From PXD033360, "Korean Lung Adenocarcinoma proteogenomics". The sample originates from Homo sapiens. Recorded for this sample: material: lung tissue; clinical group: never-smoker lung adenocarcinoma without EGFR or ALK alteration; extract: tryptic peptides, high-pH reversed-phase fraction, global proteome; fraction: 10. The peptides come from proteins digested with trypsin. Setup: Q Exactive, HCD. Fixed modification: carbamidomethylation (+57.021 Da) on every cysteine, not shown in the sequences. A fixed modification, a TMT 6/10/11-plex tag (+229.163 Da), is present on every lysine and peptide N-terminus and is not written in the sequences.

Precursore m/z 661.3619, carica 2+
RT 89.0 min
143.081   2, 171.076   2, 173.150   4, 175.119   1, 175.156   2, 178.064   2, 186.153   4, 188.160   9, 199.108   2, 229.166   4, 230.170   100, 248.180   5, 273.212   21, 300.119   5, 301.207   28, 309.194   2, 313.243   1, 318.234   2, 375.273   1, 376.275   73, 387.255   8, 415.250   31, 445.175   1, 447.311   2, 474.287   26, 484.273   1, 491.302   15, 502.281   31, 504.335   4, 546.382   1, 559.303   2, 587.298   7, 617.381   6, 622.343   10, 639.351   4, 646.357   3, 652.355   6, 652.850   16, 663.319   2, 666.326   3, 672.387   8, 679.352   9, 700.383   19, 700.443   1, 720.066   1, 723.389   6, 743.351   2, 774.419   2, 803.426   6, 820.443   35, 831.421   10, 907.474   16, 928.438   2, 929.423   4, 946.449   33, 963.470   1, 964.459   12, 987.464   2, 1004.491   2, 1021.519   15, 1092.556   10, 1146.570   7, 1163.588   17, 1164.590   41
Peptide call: ANSPTMDK - 99%
Mods: only the fixed ones
Mass error: -1.6 ppm
Matched intensity: 74%
Protein: Formin-like protein 1 (FMNL1, O95466)
Residues whose order the peaks leave open: none
Fragment assignments:
y1: 376.275
y2: 491.302
y3: 622.343
y4: 723.389
y5: 820.443
y6: 907.474
y7: 1021.519
b1: 301.207
b2: 415.250
b3: 502.281
b5: 700.383
b6: 831.421
b7: 946.449
y7-NH3: 1004.491
b3-H2O: 484.273
b7-H2O: 928.438
b7-NH3: 929.423
a1: 273.212
a2: 387.255
a3: 474.287
a5: 672.387
a6: 803.426
p-H2O++: 652.355
p-NH3++: 652.850
internal-PT: 199.108
internal-PTMD: 445.175
whole tag: 230.170